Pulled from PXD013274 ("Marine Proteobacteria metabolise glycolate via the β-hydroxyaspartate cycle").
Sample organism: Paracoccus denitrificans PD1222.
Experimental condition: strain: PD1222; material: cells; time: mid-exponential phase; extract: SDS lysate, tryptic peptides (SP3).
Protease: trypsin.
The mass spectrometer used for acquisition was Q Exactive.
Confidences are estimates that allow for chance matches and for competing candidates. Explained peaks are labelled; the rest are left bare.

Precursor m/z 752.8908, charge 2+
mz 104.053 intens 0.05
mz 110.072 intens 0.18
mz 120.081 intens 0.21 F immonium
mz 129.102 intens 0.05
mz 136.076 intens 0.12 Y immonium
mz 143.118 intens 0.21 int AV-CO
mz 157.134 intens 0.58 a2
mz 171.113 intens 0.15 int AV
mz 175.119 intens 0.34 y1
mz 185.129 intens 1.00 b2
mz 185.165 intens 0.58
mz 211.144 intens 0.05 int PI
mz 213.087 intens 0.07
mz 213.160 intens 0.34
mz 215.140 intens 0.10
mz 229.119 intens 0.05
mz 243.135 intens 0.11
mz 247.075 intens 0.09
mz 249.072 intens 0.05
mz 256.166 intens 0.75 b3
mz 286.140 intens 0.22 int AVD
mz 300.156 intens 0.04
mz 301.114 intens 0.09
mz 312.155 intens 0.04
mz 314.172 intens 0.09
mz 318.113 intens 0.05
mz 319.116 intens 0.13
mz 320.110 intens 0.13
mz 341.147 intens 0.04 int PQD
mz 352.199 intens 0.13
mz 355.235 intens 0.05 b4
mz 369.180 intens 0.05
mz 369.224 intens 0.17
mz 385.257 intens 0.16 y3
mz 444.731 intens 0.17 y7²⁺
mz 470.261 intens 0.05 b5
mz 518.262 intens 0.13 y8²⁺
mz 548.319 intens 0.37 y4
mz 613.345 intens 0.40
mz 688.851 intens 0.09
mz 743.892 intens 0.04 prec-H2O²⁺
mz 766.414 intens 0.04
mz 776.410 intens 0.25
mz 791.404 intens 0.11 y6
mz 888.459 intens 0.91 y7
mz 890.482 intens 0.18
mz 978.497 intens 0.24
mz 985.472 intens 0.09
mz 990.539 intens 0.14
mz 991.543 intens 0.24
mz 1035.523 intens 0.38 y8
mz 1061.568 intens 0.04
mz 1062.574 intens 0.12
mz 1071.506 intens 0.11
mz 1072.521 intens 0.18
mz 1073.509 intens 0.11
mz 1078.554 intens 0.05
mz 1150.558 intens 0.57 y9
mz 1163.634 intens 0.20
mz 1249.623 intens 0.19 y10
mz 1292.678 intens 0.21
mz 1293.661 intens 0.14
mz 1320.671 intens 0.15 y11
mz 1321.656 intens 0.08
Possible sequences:
* ALAVDFPQDYPIR (99%)
Calculated mass: 1503.7722 Da
Precursor mass error: -3.4 ppm
Share of listed intensity explained: 56%
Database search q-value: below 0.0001
Organism: Paracoccus denitrificans
Order not fixed by the main ion series: A1-L2, Q8-D9, P11-I12
Likely also present: LVETATLYPFPPR (2+, m/z 752.42): 213.160: b2; 369.224: y3; 613.345: y5; 776.410: y6; 990.539: y8